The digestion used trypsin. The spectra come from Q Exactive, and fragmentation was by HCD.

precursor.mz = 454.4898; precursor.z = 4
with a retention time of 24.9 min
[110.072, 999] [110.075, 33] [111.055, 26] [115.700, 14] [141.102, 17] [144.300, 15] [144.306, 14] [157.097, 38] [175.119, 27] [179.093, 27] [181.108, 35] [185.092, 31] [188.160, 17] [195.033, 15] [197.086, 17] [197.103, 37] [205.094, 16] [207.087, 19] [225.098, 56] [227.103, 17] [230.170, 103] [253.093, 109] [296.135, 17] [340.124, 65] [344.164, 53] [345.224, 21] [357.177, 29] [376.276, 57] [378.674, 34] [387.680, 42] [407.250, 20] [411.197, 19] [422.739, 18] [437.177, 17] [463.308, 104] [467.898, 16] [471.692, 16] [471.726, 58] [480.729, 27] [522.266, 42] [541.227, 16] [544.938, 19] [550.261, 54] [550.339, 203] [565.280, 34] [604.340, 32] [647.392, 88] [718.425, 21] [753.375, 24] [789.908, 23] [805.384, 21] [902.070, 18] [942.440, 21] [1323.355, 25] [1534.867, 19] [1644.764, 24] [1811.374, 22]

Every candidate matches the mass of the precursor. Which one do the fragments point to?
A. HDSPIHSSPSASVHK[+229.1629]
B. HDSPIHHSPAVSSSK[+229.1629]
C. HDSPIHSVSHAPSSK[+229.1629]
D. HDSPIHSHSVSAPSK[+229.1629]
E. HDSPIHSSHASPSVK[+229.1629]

C, i.e. HDSPIHSVSHAPSSK[+229.1629].

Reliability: 99%
Peak identities: 110.072: Imm-H | 157.097: int SP-CO | 185.092: int SP | 225.098: a2+ | 230.170: cleaved tag | 253.093: b2+ | 296.135: int SHA | 340.124: b3+ | 344.164: b6++ | 376.276: y1+ | 378.674: b7-H2O++ | 387.680: b7++ | 411.197: int HSVS | 437.177: b4+ | 463.308: y2+ | 471.726: b9-H2O++ | 480.729: b9++ | 522.266: a5+ | 550.261: b5+ | 550.339: y3+ | 647.392: y4+ | 718.425: y5+ | 942.440: b9-H2O+